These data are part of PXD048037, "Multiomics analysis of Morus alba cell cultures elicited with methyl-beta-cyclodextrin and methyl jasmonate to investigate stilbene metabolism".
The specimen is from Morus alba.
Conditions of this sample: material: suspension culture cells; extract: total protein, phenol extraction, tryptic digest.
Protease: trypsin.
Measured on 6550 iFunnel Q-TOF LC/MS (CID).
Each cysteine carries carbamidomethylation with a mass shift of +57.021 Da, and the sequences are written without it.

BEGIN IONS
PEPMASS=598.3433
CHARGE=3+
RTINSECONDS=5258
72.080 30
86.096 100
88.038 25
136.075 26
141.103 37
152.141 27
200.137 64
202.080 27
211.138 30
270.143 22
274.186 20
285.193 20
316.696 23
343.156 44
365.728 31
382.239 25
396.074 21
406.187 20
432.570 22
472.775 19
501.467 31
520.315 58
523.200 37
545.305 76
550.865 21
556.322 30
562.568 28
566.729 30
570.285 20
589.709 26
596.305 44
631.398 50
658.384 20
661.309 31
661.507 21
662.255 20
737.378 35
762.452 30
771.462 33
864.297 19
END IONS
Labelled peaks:
  274.186 y2
  545.305 y5
  658.384 y6
  771.462 y7
  520.315 y9(2+)
  570.285 b5
  737.378 b7-17
  200.137 a2
  343.156 int NEV
  72.080 immonium V
  86.096 immonium L/I
  88.038 immonium D
Best candidate: NINEVLAPK[+43.0058]LIGVDVR 40%; alternatively other 60%
Observed mass: 1792.008 Da